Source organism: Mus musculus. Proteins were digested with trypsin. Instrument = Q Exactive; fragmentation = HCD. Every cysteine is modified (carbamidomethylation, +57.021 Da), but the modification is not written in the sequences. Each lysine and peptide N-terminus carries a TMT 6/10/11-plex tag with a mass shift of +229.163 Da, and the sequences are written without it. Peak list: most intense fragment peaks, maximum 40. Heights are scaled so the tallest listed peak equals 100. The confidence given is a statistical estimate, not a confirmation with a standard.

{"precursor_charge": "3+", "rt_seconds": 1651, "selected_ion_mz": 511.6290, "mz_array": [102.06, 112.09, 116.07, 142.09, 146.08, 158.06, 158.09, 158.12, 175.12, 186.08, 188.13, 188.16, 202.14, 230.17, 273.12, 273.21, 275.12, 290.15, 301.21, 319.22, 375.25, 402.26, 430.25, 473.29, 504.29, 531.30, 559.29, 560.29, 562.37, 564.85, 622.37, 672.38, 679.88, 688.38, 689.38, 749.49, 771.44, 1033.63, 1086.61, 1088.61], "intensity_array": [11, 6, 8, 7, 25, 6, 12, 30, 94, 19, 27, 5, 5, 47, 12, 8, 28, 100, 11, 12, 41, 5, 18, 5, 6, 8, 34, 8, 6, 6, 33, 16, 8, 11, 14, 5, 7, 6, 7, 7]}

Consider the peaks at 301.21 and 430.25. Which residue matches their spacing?
Peak-to-peak difference 129.04; matches glutamate (E), residue mass 129.04.

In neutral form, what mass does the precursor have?
1531.865 Da [(m/z − 1.00728) × 3].

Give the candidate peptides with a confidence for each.
AEEIVKDDR
Confidence: very high, 99%

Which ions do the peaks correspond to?
290.15 (y2), 175.12 (y1), 230.17 (tag ion), 559.29 (b3), 622.37 (b7^2), 430.25 (b2), 672.38 (b4), 158.09 (y1-NH3), 273.12 (y2-NH3), 102.06 (Imm-E), 301.21 (b1), 679.88 (b8^2), 531.30 (a3), 273.21 (a1), 771.44 (b5), 1086.61 (y7-NH3), 112.09 (Imm-R-NH3), 564.85 (b6^2), 473.29 (int(KD)), 402.26 (a2)

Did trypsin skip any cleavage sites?
After K6; 1 in total.

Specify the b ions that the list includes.
b1, b2, b3, b4, b5, b6, b7 and b8.